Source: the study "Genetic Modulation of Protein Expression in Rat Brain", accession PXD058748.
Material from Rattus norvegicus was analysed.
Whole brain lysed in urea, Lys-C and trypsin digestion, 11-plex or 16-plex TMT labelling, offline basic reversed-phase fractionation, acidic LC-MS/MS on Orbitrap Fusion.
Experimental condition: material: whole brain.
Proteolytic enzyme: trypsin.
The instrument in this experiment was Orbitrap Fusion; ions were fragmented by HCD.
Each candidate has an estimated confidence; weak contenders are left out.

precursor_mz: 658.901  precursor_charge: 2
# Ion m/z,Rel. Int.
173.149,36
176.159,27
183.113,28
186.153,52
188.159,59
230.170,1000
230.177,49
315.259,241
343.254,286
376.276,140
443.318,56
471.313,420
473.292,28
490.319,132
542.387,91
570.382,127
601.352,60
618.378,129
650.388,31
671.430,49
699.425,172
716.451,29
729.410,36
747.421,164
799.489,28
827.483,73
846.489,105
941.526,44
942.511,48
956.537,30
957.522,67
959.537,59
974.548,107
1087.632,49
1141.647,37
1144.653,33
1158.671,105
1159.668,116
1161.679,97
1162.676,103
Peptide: [TMT6plex]-IQVEQNK[TMT6plex] (prob. 0.99)
Elemental formula: C52[13C]8H103N13[15N]2O17 | Theoretical neutral mass: 1315.7865 Da | Share of listed intensity explained: 80% | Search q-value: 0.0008
What each peak is:
| m/z | ion |
|---|---|
| 230.170 | whole tag |
| 315.259 | a1+ |
| 343.254 | b1+ |
| 376.276 | y1+ |
| 443.318 | a2+ |
| 471.313 | b2+ |
| 473.292 | y2-NH3+ |
| 490.319 | y2+ |
| 542.387 | a3+ |
| 570.382 | b3+ |
| 601.352 | y3-NH3+ |
| 618.378 | y3+ |
| 650.388 | prec-NH3++ |
| 671.430 | a4+ |
| 699.425 | b4+ |
| 729.410 | y4-H2O+ |
| 747.421 | y4+ |
| 799.489 | a5+ |
| 827.483 | b5+ |
| 846.489 | y5+ |
| 941.526 | b6+ |
| 956.537 | y6-H2O+ |
| 957.522 | y6-NH3+ |
| 974.548 | y6+ |